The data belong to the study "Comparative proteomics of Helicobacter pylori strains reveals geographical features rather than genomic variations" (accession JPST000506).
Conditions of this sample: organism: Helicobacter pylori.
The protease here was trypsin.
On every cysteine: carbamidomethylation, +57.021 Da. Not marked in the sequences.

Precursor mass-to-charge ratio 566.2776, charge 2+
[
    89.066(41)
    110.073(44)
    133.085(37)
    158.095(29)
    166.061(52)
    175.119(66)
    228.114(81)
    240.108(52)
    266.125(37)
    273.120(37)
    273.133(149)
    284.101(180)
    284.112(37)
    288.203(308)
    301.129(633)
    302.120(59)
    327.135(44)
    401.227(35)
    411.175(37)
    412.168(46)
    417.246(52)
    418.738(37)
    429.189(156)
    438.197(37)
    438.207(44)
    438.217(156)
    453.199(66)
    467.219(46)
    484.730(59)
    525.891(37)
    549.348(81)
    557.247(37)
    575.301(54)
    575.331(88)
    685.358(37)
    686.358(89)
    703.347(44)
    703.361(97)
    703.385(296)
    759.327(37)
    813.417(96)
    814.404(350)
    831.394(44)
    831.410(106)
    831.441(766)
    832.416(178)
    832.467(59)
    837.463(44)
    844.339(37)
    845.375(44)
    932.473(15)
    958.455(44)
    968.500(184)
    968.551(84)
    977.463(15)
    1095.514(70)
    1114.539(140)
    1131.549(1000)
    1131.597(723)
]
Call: YHQQSAEIR, probability 99%
PTMs: none
Chemical formula: C48H74N16O16
Backbone bonds with an ion: 7 of 8
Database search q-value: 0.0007
Residues whose order the peaks leave open: S5-A6
Fragment ions: {"y1": 175.12, "y2": 288.20, "y3": 417.25, "y6": 703.39, "y7": 831.44, "y8": 968.50, "b2": 301.13, "b3": 429.19, "b4": 557.25, "y1-NH3": 158.10, "y6-H2O": 685.36, "y6-NH3": 686.36, "y7-H2O": 813.42, "y7-NH3": 814.40, "b3-H2O": 411.18, "b3-NH3": 412.17, "a2": 273.13, "p": 1131.55, "internal HQ": 266.13, "immonium H": 110.07}